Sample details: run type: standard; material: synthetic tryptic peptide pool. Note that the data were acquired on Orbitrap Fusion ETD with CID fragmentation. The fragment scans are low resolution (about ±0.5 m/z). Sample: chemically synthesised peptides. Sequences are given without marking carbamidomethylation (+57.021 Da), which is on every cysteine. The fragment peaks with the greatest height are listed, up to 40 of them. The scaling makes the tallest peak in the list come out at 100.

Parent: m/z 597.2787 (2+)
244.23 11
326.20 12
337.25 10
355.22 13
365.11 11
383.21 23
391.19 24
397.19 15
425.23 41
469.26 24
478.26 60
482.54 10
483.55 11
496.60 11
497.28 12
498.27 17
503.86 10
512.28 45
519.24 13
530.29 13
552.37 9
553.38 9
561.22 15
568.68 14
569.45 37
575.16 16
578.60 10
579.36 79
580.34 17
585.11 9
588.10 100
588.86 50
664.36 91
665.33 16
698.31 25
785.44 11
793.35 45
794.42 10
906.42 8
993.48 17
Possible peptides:
  EASLEWSSER 99%
Chemical formula: C50H76N14O20
Share of listed intensity explained: 53%
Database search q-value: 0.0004
Neutral mass: 1192.543 Da
Peptide ends: one end was not made by the enzyme
Residues the ladder does not order: E1-A2, S8-R10
Fragment assignments: b4-H2O = 383.21, y3 = 391.19, y6++ = 397.19, y4 = 478.26, y8++ = 497.28, b5-H2O = 512.28, b5 = 530.29, p-H2O++ = 588.10, y5 = 664.36, y5 isotope = 665.33, b6-H2O = 698.31, b7-H2O = 785.44, y6 = 793.35, y6 isotope = 794.42, y7 = 906.42, y8 = 993.48